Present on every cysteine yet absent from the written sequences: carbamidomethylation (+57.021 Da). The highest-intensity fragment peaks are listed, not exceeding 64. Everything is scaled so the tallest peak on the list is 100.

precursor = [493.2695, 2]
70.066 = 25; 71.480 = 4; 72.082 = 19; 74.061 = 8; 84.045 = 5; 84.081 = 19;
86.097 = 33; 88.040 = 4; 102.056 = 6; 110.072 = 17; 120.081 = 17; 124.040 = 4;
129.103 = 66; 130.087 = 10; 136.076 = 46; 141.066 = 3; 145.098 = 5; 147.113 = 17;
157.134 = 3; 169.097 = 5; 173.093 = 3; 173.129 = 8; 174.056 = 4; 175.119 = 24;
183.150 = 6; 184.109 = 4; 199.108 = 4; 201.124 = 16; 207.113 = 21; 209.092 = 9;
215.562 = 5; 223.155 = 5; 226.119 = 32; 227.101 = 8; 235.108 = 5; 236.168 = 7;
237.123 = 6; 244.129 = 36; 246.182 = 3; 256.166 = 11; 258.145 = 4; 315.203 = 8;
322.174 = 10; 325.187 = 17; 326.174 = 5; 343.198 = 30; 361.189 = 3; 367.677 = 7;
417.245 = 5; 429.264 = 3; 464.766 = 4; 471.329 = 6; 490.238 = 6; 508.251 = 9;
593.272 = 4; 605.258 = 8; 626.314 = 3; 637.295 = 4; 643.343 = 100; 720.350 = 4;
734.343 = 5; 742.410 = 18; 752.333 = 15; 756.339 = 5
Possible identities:
1. DKVPEIER	90%
Modified residues: none; Chemical formula: C42H72N12O15; Calculated mass: 984.5240 Da; Mass error: +0.4 ppm; Residues whose order the peaks leave open: D1-K2, P4-E5, I6-E7
Peak assignments: y5 = 643.34; b2 = 244.13; Imm-L/I = 86.10; b2-H2O = 226.12; b3 = 343.20; Imm-P = 70.07; y1 = 175.12; Imm-K-NH3 = 84.08; Imm-V = 72.08; y6 = 742.41; b3-H2O = 325.19; y5 2+ = 322.17; b2-NH3 = 227.10; a3 = 315.20; Imm-E = 102.06; b3-NH3 = 326.17; y3 = 417.25; Imm-E-H2O = 84.05; a1 = 88.04; y5-NH3 = 626.31

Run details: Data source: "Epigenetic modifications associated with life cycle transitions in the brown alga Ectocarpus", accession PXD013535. The sample was sourced from Ectocarpus siliculosus. Recorded for this sample: strain: Ec32; material: histones from isolated nuclei; extract: acid-extracted histones, SDS-PAGE gel band, protease digest. Digestion enzyme: trypsin. The mass spectrometer used was Q Exactive HF-X, with HCD as the fragmentation method.